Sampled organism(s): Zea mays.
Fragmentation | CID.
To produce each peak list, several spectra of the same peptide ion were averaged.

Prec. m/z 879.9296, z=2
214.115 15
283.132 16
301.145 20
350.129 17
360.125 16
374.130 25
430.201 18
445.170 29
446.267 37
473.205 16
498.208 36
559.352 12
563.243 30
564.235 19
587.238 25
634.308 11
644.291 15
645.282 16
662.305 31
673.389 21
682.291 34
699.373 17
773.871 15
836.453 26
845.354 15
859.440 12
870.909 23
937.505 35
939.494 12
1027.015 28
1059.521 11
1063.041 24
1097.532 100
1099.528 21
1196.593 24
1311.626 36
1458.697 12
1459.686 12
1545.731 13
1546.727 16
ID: NVSFDVC[+57.0215]TYNIWIK
Match probability: 0.99
Molecular formula: C81H119N19O23S | Bond coverage: 10 of 13 | Residues whose order the peaks leave open: N1-V2, W12-K14
Fragment assignments:
y3	446.27
y4	559.35
y5	673.39
y6	836.45
y7	937.51
y8	1097.53
y9	1196.59
y10	1311.63
y11	1458.70
y12	1545.73
b2	214.12
b3	301.15
b5	563.24
b6	662.31
b3-H2O	283.13
b4-H2O	430.20
b6-H2O	644.29
b6-NH3	645.28
a6	634.31
precursor-H2O^2	870.91
SFD internal	350.13
y11 M+1	1459.69
y12 M+1	1546.73